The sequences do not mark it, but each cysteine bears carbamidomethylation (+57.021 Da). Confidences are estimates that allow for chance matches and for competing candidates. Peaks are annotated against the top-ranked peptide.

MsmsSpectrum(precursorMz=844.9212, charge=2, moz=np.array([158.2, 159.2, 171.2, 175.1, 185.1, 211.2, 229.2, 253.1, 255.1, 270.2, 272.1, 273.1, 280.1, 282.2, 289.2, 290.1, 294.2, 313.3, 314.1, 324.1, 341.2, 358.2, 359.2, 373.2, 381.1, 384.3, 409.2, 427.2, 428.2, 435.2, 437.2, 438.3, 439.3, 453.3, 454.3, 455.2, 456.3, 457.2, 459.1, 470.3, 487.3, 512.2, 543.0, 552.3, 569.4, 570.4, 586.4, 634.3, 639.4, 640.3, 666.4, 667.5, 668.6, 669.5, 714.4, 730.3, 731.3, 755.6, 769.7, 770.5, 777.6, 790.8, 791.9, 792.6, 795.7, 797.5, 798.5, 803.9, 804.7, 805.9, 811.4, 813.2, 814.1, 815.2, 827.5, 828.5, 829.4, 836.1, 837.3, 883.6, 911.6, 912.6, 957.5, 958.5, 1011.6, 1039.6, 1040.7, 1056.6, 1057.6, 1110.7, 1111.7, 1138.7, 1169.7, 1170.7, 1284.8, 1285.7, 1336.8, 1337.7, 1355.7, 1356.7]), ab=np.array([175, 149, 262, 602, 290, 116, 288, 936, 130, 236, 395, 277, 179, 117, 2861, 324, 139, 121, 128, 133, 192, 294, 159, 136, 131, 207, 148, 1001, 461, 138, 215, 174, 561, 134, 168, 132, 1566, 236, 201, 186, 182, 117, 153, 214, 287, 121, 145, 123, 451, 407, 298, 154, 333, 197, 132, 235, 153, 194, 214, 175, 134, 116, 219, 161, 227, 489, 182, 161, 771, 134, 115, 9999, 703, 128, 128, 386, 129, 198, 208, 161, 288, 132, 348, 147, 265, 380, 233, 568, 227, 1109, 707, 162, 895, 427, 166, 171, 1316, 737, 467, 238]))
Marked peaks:
ion	m/z
y2+	289.2
b4+	456.3
a10+	1110.7
b2-NH3+	253.1
y1+	175.1
b4-NH3+	439.3
b7+	797.5
y2-NH3+	272.1
b9+	1039.6
b6+	668.6
b8+	911.6
b5+	569.4
a9+	1011.6
b4+ isotope	457.2
b2+	270.2
b9+ isotope	1040.7
b7+ isotope	798.5
b8+ isotope	912.6
b5+ isotope	570.4
Best match: IRADIVENQVM(+15.99)DNR
P(correct): 99%
Share of listed intensity explained: 26%
Cleavages seen: 9 of 13
Residues the ladder does not order: I1-R2, A3-D4, V10-D12

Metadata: The sample material stems from Rattus norvegicus. Recorded for this sample: material: cortical neuron lysate; time: 7 days in vitro; extract: GST-14-3-3 epsilon pull-down. Proteolytic enzyme: trypsin. The instrument was Orbitrap Fusion. MS2 resolution: low (0.5 m/z tolerance).